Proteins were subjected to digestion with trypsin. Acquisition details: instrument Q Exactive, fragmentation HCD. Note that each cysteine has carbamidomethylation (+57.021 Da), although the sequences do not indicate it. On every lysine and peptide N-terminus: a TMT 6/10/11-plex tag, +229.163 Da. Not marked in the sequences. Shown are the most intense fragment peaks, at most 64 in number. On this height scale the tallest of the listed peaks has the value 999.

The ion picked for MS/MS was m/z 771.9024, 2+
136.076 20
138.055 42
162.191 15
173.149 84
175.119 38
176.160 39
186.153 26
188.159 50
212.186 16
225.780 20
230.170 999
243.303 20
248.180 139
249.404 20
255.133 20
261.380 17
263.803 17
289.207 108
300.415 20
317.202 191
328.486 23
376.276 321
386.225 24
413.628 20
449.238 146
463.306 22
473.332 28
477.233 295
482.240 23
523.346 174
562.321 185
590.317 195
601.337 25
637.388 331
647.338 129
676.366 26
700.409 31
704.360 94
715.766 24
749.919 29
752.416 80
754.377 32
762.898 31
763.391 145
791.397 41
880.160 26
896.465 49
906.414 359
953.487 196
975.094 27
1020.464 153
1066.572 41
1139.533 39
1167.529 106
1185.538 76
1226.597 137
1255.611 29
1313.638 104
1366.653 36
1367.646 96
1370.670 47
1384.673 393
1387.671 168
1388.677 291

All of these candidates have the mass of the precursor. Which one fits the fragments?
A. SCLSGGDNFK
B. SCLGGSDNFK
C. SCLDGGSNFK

The answer is B, SCLGGSDNFK. Ion matches (b and y): 14 for A, 17 for B and 12 for C.

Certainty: 99%
Identified fragments:
* 230.17 = intact tag
* 289.21 = a1
* 317.20 = b1
* 376.28 = y1
* 449.24 = a2
* 477.23 = b2
* 523.35 = y2
* 562.32 = a3
* 590.32 = b3
* 637.39 = y3
* 647.34 = b4
* 676.37 = a5
* 704.36 = b5
* 752.42 = y4
* 762.90 = precursor-H2O++
* 763.39 = precursor-NH3++
* 791.40 = b6
* 896.47 = y6
* 906.41 = b7
* 953.49 = y7
* 1020.46 = b8
* 1066.57 = y8
* 1139.53 = a9
* 1167.53 = b9
* 1226.60 = y9